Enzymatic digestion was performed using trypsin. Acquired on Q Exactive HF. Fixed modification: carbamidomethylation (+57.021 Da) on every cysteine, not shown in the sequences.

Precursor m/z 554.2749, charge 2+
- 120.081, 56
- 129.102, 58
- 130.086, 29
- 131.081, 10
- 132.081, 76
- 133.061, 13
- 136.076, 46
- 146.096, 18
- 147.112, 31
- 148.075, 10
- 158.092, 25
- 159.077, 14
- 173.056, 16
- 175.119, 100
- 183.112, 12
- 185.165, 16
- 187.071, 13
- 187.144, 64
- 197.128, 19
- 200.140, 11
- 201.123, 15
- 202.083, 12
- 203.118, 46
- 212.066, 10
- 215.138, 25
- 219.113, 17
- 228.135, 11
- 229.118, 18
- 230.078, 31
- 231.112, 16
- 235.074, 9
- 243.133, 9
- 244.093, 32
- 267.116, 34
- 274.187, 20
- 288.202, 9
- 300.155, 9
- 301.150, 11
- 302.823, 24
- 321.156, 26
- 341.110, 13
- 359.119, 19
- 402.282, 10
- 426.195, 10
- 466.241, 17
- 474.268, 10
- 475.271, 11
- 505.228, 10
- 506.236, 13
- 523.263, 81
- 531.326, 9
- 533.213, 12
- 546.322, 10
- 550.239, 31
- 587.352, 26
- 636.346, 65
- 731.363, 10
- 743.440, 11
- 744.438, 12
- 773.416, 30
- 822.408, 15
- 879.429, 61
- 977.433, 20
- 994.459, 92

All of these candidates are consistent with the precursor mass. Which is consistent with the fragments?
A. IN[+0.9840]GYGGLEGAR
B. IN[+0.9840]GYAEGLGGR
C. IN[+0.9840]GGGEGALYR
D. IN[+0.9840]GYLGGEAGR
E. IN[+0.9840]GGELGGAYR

IN[+0.9840]GGELGGAYR, candidate E. A count of matched b and y ions gives 5 for A, 5 for B, 5 for C, 5 for D and 8 for E.

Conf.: very strong
Peak identities: y1 at 175.119, y4 at 466.241, y5 at 523.263, y6 at 636.346, y8 at 822.408, y9 at 879.429, y10 at 994.459, b2 at 229.118, y1-NH3 at 158.092, y2-NH3 at 321.156, y5-NH3 at 506.236, y10-NH3 at 977.433, a2 at 201.123, internal-LGG at 228.135, internal-N[+0.9840]GG at 230.078, internal-GGE at 244.093, internal-GEL at 300.155, internal-N[+0.9840]GGE at 359.119, immonium Y at 136.076